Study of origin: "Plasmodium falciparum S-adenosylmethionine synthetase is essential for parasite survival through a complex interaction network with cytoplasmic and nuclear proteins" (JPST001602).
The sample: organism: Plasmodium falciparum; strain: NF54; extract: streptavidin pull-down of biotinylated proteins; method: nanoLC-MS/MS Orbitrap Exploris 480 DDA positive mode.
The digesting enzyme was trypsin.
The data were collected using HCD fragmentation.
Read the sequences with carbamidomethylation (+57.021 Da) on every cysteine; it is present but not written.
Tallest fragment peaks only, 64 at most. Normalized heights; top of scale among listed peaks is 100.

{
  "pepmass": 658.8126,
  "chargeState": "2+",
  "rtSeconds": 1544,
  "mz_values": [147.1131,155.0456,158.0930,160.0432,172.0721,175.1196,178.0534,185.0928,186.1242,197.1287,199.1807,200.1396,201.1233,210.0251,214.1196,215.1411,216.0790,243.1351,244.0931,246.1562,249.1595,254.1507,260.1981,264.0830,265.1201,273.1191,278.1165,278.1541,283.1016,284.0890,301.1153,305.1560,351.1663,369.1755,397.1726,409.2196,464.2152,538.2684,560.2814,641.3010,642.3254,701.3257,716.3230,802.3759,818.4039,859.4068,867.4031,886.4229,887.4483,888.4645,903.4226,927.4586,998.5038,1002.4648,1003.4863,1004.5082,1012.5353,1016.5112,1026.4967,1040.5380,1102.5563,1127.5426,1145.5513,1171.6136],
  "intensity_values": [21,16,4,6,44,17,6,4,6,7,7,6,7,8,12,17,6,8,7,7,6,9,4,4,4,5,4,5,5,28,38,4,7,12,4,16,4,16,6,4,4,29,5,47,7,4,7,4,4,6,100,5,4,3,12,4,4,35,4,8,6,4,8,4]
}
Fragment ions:
- y1+, 175.12
- y3+, 409.22
- y4+, 538.27
- y5+, 701.33
- y5++, 351.17
- y6+, 802.38
- y7+, 903.42
- y8+, 1016.51
- y9+, 1145.55
- b2+, 172.07
- b3+, 301.12
- y1-NH3+, 158.09
- y8-H2O+, 998.50
- y9-H2O+, 1127.54
- b2-NH3+, 155.05
- b3-H2O+, 283.10
- b3-NH3+, 284.09
- b4-NH3+, 397.17
- a3+, 273.12
- int. LT-H2O, 197.13
- int. LT, 215.14
- int. EL, 243.14
- int. NE, 244.09
- int. TY, 265.12
Rank 1: GNELTTYESFR (prob. 99%)
Modifications: none | Molecular formula: C57H85N15O21 | Monoisotopic mass: 1315.6044 Da | Error: +4.7 ppm | Bond coverage: 8 of 10 | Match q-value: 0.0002 | Observed mass: 1315.611 Da | Order not shown by the fragments: G1-N2, S9-F10